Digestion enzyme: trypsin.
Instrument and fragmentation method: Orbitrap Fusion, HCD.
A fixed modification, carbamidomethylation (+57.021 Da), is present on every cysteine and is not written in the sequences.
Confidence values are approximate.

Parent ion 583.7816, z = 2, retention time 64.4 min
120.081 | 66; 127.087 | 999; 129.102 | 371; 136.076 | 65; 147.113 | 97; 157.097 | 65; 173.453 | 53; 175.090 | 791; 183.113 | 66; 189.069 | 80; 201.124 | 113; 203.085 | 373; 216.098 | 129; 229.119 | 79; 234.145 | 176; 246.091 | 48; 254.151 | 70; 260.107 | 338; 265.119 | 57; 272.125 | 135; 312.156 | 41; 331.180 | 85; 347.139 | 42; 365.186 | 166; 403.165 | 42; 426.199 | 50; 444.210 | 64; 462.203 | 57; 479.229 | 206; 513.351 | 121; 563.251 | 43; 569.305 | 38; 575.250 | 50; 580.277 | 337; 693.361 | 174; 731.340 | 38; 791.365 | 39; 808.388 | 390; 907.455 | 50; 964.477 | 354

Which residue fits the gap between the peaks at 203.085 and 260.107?
Observed 57.022, residue mass 57.021, matched to glycine (G).

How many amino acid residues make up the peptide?
11 residues.

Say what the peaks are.
129.102: y1-H2O
147.113: y1
157.097: internal GV
175.090: a2
189.069: internal MG
201.124: internal DI-CO
203.085: b2
216.098: internal TN
229.119: internal DI
234.145: y2
246.091: internal NM
260.107: b3
272.125: internal GVD
347.139: internal TNM
365.186: y3
403.165: internal MGVD
444.210: internal DITN
462.203: y4-NH3
479.229: y4
563.251: y5-NH3
580.277: y5
693.361: y6
791.365: y7-NH3
808.388: y7
907.455: y8
964.477: y9

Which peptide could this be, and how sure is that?
AMGVDITNMSK
Match confidence: 0.99